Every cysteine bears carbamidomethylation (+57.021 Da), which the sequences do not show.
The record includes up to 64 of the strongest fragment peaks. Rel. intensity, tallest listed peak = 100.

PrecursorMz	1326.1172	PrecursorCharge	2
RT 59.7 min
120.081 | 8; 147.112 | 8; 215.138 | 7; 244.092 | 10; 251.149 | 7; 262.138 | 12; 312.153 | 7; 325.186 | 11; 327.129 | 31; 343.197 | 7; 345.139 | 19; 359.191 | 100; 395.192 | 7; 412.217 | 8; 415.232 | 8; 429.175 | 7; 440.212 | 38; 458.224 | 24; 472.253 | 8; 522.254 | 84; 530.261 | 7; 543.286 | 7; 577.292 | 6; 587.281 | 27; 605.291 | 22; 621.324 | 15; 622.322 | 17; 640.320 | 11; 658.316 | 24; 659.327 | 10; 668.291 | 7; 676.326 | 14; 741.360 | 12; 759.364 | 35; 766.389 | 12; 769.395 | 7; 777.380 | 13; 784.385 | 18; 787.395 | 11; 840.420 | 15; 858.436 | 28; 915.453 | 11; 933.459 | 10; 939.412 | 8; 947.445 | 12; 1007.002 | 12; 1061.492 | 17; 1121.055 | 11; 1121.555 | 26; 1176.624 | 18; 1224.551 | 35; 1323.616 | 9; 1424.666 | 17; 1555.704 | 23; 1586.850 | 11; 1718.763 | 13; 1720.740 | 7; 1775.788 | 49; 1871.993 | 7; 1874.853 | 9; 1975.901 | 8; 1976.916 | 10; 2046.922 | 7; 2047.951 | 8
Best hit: DGATLFATVGYMTVYNYYVYPDK
Chance of being right: 99%
Formula: C125H175N25O37S; Calculated monoisotopic mass: 2650.2301 Da; Error: -3.9 ppm; Protein: Histone acetyltransferase type B catalytic subunit (HAT1, O14929); Residues: 211-233; Organism: Homo sapiens; Neutral mass: 2650.220 Da; Residues the ladder does not order: D1-A3
Ions assigned: 147.112 [y1+], 262.138 [y2+], 359.191 [y3+], 522.254 [y4+], 621.324 [y5+], 784.385 [y6+], 947.445 [y7+], 1061.492 [y8+], 1224.551 [y9+], 1323.616 [y10+], 1424.666 [y11+], 1555.704 [y12+], 1718.763 [y13+], 1775.788 [y14+], 1874.853 [y15+], 1975.901 [y16+], 2046.922 [y17+], 244.092 [b3+], 345.139 [b4+], 458.224 [b5+], 605.291 [b6+], 676.326 [b7+], 777.380 [b8+], 933.459 [b10+], 327.129 [b4-H2O+], 440.212 [b5-H2O+], 587.281 [b6-H2O+], 658.316 [b7-H2O+], 759.364 [b8-H2O+], 858.436 [b9-H2O+], 915.453 [b10-H2O+], 577.292 [a6+], 215.138 [int. TL], 343.197 [int. GATL], 120.081 [Imm-F], 1976.916 [y16+ 13C]

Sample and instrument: Sampled organism(s): Homo sapiens. Digestion protease: trypsin. Fragmentation by HCD.